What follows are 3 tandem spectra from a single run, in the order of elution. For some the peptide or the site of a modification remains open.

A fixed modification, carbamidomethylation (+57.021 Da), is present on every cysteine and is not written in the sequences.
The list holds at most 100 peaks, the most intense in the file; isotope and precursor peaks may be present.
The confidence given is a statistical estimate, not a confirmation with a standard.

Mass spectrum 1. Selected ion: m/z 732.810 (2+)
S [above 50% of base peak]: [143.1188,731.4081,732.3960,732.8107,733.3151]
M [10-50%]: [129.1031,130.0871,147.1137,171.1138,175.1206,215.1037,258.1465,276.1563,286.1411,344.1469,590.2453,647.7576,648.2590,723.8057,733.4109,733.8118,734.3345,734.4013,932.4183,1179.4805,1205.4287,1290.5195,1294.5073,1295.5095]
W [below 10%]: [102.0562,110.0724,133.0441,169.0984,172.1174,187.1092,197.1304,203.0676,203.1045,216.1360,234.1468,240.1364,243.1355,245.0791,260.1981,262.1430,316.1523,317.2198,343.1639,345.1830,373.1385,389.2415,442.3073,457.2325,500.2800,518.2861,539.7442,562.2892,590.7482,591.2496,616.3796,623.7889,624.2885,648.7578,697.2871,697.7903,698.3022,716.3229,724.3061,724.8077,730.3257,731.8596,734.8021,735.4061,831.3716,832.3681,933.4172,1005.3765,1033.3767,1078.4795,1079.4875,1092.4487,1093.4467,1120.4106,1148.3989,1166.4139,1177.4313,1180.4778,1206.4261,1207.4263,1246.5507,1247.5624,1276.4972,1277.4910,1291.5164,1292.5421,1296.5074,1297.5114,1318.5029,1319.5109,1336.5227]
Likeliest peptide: unidentified

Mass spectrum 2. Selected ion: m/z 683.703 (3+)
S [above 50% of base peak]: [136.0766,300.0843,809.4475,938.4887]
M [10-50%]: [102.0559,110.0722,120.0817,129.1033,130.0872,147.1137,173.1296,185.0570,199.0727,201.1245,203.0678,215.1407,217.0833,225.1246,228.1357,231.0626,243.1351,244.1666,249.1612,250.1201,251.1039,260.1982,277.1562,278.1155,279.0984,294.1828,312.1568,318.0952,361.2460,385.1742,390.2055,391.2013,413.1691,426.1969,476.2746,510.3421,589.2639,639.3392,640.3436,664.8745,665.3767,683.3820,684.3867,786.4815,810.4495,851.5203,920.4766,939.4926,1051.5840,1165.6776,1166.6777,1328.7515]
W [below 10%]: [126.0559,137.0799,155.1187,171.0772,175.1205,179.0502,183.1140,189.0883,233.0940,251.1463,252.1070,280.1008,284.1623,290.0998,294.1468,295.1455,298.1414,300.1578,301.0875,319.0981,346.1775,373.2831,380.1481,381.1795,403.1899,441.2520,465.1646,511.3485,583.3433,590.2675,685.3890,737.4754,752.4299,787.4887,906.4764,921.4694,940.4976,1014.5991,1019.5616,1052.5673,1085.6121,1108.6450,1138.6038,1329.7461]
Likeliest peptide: ESINYLYGGSLNNIHLLK at M+1
Confidence: 99%
Monoisotopic mass: 2047.0738 Da
Bonds covered: 10 of 17
Taxon: Candida albicans
What each peak is:
| m/z | ion |
|---|---|
| 102.06 | a1 |
| 110.07 | immonium H |
| 129.10 | y1-H2O |
| 130.09 | y1-NH3 |
| 136.08 | immonium Y |
| 137.08 | immonium Y isotope |
| 147.11 | y1 |
| 189.09 | a2 |
| 199.07 | b2-H2O |
| 217.08 | b2 |
| 260.20 | y2 |
| 278.12 | internal YGG |
| 312.16 | b3-H2O |
| 373.28 | y3 |
| 391.20 | internal INY |
| 426.20 | b4-H2O |
| 510.34 | y4 |
| 511.35 | y4 isotope |
| 583.34 | y11++ |
| 589.26 | b5-H2O |
| 590.27 | b5-H2O isotope |
| 664.87 | y12++ |
| 665.38 | y12++ isotope |
| 737.48 | y6 |
| 851.52 | y7 |
| 1108.65 | y10 |
| 1165.68 | y11 |
| 1166.68 | y11 isotope |
| 1328.75 | y12 |
| 1329.75 | y12 isotope |

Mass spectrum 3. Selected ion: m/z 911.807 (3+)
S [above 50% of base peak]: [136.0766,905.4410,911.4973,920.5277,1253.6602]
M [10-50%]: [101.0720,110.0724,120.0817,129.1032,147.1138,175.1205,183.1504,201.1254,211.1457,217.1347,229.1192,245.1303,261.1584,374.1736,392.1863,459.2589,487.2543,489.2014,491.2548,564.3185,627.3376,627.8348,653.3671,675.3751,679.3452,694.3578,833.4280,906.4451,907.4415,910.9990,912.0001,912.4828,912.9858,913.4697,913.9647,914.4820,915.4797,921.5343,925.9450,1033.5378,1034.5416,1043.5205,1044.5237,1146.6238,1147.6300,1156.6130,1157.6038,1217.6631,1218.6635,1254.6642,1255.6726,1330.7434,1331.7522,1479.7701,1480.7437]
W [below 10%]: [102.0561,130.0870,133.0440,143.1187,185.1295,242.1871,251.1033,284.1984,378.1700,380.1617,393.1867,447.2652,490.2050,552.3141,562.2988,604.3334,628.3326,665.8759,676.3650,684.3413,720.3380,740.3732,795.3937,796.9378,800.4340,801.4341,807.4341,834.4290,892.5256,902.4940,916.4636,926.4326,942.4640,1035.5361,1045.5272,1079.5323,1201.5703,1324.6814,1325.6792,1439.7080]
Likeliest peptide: KLEHELGIPFEDAPIENFTYLTR at M+1
Confidence: 99%
Monoisotopic mass: 2731.3857 Da
Bonds covered: 13 of 22
Taxon: Candida albicans
What each peak is:
| m/z | ion |
|---|---|
| 102.06 | immonium E |
| 110.07 | immonium H |
| 120.08 | immonium F |
| 136.08 | immonium Y |
| 175.12 | y1 |
| 242.19 | b2 |
| 284.20 | internal LGI |
| 374.17 | internal PFE |
| 487.25 | internal IPFE |
| 489.20 | internal PFED |
| 490.21 | internal PFED isotope |
| 491.25 | b4-NH3 |
| 552.31 | y4 |
| 627.34 | y10++ |
| 627.83 | y10++ isotope |
| 628.33 | y10++ 2nd isotope |
| 653.37 | y5 |
| 740.37 | b13++ |
| 800.43 | y6 |
| 801.43 | y6 isotope |
| 807.43 | b7 |
| 892.53 | a8 |
| 902.49 | b8-H2O |
| 914.48 | y7 |
| 915.48 | y7 isotope |
| 920.53 | b8 |
| 921.53 | b8 isotope |
| 1043.52 | y8 |
| 1044.52 | y8 isotope |
| 1045.53 | y8 2nd isotope |
| 1146.62 | b10-H2O |
| 1147.63 | b10-H2O isotope |
| 1156.61 | y9 |
| 1253.66 | y10 |
| 1254.66 | y10 isotope |
| 1255.67 | y10 2nd isotope |
| 1324.68 | y11 |
| 1325.68 | y11 isotope |
| 1439.71 | y12 |
| 1479.77 | b13 |

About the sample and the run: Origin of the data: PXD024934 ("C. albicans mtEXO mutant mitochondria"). The sample material stems from Candida albicans. Recorded for this sample: material: isolated mitochondria; extract: FASP trypsin digest. The enzyme used for digestion was trypsin. Instrument = LTQ Orbitrap Elite; fragmentation = HCD.